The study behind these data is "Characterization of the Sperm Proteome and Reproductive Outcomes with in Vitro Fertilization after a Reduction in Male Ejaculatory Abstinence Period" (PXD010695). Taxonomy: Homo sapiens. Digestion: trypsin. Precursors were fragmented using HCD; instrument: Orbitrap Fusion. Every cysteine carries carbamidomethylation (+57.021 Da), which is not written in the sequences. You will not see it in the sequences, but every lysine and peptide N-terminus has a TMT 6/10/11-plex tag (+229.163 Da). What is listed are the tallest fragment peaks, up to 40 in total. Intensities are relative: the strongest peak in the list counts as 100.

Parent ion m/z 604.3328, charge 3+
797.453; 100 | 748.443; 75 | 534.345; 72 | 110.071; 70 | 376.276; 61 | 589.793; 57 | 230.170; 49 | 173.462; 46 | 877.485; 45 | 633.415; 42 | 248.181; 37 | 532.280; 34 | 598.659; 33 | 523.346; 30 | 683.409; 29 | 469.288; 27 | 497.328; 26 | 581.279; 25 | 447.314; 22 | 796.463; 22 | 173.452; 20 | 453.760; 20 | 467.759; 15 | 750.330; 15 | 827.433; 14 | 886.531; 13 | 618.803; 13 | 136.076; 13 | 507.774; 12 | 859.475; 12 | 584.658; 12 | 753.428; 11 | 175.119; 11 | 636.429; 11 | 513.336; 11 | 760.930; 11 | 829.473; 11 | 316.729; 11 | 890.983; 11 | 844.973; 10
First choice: GPLWNHEDVSAK
Assignment confidence: almost certain
Alternatives: n/a
Modified residues: only the fixed ones
Elemental formula: C76[13C]8H129N19[15N]2O23
Monoisotopic mass: 1809.9779 Da
Observed mass: 1809.977 Da
Peak labels: 376.276 -> y1; 447.314 -> y2; 534.345 -> y3; 633.415 -> y4; 748.443 -> y5; 877.485 -> y6; 507.774 -> y7(2+); 497.328 -> b3; 683.409 -> b4; 797.453 -> b5; 467.759 -> b6(2+); 532.280 -> b7(2+); 589.793 -> b8(2+); 859.475 -> y6-H2O; 581.279 -> b8-NH3(2+); 598.659 -> precursor-NH3(3+); 110.071 -> immonium H; 230.170 -> intact tag